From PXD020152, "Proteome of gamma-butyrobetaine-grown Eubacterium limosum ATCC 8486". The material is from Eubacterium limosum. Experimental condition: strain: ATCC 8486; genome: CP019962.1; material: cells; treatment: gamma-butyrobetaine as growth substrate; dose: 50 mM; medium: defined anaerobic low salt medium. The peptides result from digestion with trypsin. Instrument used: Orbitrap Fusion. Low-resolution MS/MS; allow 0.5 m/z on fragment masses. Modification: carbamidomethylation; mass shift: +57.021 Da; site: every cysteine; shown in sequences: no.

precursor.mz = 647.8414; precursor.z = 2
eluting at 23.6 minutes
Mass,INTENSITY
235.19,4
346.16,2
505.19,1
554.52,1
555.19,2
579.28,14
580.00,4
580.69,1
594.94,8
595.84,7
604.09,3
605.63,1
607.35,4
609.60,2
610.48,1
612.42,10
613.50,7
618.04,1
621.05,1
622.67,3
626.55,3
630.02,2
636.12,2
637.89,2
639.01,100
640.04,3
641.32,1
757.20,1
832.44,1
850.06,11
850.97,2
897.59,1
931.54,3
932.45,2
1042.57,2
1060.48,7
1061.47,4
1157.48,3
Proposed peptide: HPEVEVVSVGSR
Conf.: almost certain
Modifications: none
Molecular formula: C55H91N17O19
Calculated mass: 1293.6677 Da
Mass error: +0.4 ppm
Residues whose order the peaks leave open: V4-V6, S8-R12
Marked peaks:
505.19  y5
604.09  y6
931.54  y9
1060.48  y10
1157.48  y11
579.28  y11²⁺
235.19  b2
1042.57  y10-H2O
639.01  parent-H2O²⁺
932.45  y9 M+1
1061.47  y10 M+1